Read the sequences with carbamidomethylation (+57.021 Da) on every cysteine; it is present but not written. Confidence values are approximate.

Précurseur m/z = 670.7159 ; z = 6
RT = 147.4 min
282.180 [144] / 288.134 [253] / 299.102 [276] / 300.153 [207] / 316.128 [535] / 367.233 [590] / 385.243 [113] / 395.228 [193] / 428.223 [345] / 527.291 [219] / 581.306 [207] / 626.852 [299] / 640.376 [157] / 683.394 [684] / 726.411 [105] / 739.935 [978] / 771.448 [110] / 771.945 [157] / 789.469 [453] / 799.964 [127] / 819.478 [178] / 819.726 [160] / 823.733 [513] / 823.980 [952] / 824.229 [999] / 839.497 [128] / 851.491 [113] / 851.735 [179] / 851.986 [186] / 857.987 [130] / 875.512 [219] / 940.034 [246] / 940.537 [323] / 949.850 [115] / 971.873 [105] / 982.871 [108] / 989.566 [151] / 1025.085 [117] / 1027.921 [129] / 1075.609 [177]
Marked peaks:
int. PLA: 282.18
int. WE-CO: 288.13
b3: 300.15
int. WE: 316.13
int. TAVL: 385.24
b4-H2O: 395.23
y4: 428.22
y5: 527.29
b5-H2O: 581.31
y11++: 626.85
y6: 640.38
y12++: 683.39
y13++: 739.94
y14++: 789.47
y16++: 875.51
y17++: 940.03
y17++ 13C: 940.54
y18++: 989.57
y19++: 1025.09
y28+++: 1027.92
y20++: 1075.61
First choice: ELGIWEPLAVKLQTYKTAVETAVLLLRIDDIVSGHK, fairly confident, 90%
Calculated mass: 4018.2507 Da | Bonds covered: 14 of 35 | Order not fixed by the main ion series: E1-G3, I4-L8, A9-K16, T21-A22, L26-D30, S33-K36

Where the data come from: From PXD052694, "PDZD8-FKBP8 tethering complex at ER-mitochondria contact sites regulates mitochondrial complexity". The sample was taken from Mus musculus. Cleaved with trypsin. Instrument for these spectra: Q Exactive.